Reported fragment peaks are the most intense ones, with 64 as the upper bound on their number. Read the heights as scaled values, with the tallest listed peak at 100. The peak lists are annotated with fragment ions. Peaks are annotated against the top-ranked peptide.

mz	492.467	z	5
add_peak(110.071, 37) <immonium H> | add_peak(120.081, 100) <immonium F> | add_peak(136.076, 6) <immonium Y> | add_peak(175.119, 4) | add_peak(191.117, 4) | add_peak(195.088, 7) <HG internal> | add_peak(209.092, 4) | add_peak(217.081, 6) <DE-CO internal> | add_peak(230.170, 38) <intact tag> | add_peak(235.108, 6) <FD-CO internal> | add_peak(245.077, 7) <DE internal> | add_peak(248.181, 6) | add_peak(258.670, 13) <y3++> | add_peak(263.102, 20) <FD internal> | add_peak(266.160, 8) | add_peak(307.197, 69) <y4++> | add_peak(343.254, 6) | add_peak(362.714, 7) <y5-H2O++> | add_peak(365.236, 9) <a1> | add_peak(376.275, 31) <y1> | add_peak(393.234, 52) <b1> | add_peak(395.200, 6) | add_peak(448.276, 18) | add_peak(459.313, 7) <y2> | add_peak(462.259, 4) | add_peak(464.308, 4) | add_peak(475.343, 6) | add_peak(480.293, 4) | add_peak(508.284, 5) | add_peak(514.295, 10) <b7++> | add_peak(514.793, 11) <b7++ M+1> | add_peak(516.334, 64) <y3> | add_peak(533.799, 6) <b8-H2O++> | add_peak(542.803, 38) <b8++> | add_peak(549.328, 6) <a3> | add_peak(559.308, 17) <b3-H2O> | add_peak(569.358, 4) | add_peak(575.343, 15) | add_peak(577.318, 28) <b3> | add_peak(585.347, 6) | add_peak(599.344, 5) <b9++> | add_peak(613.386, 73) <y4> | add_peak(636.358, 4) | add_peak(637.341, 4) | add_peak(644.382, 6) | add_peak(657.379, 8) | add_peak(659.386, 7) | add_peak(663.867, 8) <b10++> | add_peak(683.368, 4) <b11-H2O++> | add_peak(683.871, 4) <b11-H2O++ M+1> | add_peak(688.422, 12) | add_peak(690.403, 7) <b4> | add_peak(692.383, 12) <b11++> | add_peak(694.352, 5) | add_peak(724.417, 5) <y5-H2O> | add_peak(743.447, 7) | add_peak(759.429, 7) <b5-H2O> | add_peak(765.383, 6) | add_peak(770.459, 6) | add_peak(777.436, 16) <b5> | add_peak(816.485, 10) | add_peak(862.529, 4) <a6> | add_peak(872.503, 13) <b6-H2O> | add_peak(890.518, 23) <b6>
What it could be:
#1 [TMT6plex]-YPSLSIHGIEGAFDEPGT[Dehydrated]K[TMT6plex] [90%]
Calculated mass: 2457.2946 Da
Share of listed intensity explained: 81%
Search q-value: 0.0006
Precursor neutral mass: 2457.299 Da

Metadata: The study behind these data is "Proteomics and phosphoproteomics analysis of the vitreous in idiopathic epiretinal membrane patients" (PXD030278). Sample species: Homo sapiens. Sample conditions: material: vitreous humor. Proteolytic enzyme: trypsin. These are HCD spectra acquired on Orbitrap Exploris 480.